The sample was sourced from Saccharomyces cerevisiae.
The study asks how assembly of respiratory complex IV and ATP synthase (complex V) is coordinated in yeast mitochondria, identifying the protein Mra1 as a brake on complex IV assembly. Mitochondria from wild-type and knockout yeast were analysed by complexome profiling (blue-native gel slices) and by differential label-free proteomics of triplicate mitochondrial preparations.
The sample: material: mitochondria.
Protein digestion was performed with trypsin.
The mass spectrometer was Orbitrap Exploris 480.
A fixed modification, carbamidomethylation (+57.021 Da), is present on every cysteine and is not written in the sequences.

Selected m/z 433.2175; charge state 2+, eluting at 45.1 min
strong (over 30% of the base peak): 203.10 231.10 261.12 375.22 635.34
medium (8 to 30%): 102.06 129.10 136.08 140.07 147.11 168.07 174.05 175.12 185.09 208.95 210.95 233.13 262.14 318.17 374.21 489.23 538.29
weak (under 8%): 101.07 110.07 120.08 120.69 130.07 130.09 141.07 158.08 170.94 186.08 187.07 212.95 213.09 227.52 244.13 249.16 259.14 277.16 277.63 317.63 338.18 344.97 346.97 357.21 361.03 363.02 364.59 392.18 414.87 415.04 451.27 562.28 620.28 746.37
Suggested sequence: TEPYIDK - secure, 99%
Mods: none; Chemical formula: C39H60N8O14; Backbone bonds with an ion: 5 of 6; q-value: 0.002; Protein match: Reticulon-like protein 2 (RTN2, Q12443); Order taken from the database: T1-E2
Peak assignments: 203.10: a2, 635.34: y5, 261.12: internal PY, 231.10: b2, 375.22: y3, 262.14: y2, 233.13: internal PY-CO, 129.10: y1-H2O, 136.08: imm Y, 318.17: y5++, 147.11: y1, 538.29: y4, 489.23: internal PYID, 102.06: imm E, 374.21: internal PYI, 130.09: y1-NH3, 249.16: internal YI-CO, 746.37: y6-H2O, 244.13: y2-H2O, 357.21: y3-H2O, 277.16: internal YI, 392.18: internal YID, 213.09: b2-H2O